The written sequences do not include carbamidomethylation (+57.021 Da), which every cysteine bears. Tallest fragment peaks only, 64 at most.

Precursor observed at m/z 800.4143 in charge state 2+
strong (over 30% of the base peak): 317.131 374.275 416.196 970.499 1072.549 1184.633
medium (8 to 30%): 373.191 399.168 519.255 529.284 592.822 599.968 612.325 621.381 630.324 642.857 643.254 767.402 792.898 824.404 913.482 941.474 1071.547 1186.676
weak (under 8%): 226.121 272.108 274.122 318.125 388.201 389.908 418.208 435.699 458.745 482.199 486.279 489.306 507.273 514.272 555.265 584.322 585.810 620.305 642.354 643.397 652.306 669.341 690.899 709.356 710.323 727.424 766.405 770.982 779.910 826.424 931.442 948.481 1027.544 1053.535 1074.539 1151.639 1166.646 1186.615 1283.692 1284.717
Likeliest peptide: (+43.01)-CLVLTGFGGYDKVK (0.85)
PTMs: carbamylation on the N-terminus | Theoretical neutral mass: 1598.8127 Da | Precursor mass error: +0.9 ppm | Bond coverage: 8 of 13 | Observed mass: 1598.814 Da
Ions assigned: 374.275 (y(3)), 489.306 (y(4)), 766.405 (y(7)), 913.482 (y(8)), 970.499 (y(9)), 1071.547 (y(10)), 1184.633 (y(11)), 592.822 (y(11) 2+), 1283.692 (y(12)), 642.354 (y(12) 2+), 317.131 (b(2)), 416.196 (b(3)), 529.284 (b(4)), 630.324 (b(5)), 1053.535 (y(10)-H2O), 612.325 (b(5)-H2O), 669.341 (b(6)-H2O), 388.201 (a(3))

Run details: Sampled organism(s): Ovis aries. Proteomic profiling of biodegradable small-diameter tissue-engineered vascular grafts explanted from the sheep carotid artery after long-term implantation, to find molecular signatures of graft remodelling or failure. Grafts are compared with intact contralateral carotid arteries from the same animals. Protease used: trypsin. The instrument was timsTOF Pro.